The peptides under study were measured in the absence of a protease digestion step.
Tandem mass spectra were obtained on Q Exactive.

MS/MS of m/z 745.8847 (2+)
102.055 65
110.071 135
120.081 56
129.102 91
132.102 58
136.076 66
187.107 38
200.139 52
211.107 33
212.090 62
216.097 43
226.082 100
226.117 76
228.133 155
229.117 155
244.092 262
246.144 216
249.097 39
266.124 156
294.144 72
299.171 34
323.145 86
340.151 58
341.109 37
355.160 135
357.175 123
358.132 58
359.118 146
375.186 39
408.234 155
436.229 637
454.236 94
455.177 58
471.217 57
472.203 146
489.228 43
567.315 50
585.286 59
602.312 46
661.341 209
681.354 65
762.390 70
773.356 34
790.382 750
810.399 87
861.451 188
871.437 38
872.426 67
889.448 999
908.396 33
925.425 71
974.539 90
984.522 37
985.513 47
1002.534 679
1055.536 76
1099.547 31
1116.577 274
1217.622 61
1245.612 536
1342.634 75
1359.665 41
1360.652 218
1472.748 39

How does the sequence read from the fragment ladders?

Precursor (2+) at m/z 745.8847: neutral mass 1489.755 Da.

y series | from C-terminus | start H2O + H+ (19.018):
y1 132.102: +113.084 = L/I
y2 246.144: +114.042 = N
y3 375.186: +129.042 = E
y4 489.228: +114.042 = N
y5 602.312: +113.084 = L/I
y ion 1055.536: +453.224 = a gap of unknown composition
Subtract the last y ion from the whole peptide (MH+): 435.23 = a gap of unknown composition

b series read N-terminus first; origin at a proton (1.007):
b2 266.124: +265.117 = maybe H + Q; order not shown
b3 323.145: +57.021 = G
b4 436.229: +113.084 = L/I
b6 661.341: +225.112 = maybe P + Q; order not shown
b7 790.382: +129.041 = E
b8 889.448: +99.066 = V
b9 1002.534: +113.086 = L/I
b10 1116.577: +114.043 = N
b11 1245.612: +129.035 = E
b12 1359.665: +114.053 = N
Interval from the last b ion to the full peptide (MH+ less H2O): 113.09 = L/I

Reading, N- to C-terminus: [gap 265.117]GL[gap 225.112]EVLNENL (unresolved stretches are given as masses). Mass does not tell L from I, so L stands for either.

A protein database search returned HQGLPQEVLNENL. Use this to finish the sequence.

265.117 = HQ (calculated 265.117)
225.112 = PQ (calculated 225.111)
Whole peptide: calculated 1489.753 Da, measured 1489.755.

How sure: 0.99
Identified fragments: Imm-E 102.06, Imm-H 110.07, y(1) 132.10, internal NE-CO 216.10, internal NE-H2O 226.08, internal PQ 226.12, y(2)-H2O 228.13, y(2)-NH3 229.12, internal NE 244.09, y(2) 246.14, b(2)-NH3 249.10, b(2) 266.12, internal QGL 299.17, b(3) 323.15, internal PQE 355.16, y(3)-H2O 357.18, internal NEN 358.13, y(3) 375.19, a(4) 408.23, b(4) 436.23, y(4)-H2O 471.22, y(4)-NH3 472.20, y(4) 489.23, internal PQEVL 567.32, y(5)-NH3 585.29, y(5) 602.31, b(6) 661.34, internal PQEVLN 681.35, a(7) 762.39, b(7)-NH3 773.36, b(7) 790.38, a(8) 861.45, b(8)-H2O 871.44, b(8)-NH3 872.43, b(8) 889.45, a(9) 974.54, b(9)-H2O 984.52, b(9)-NH3 985.51, b(9) 1002.53, y(9) 1055.54, b(10)-NH3 1099.55, b(10) 1116.58, a(11) 1217.62, b(11) 1245.61, b(12)-NH3 1342.63, b(12) 1359.67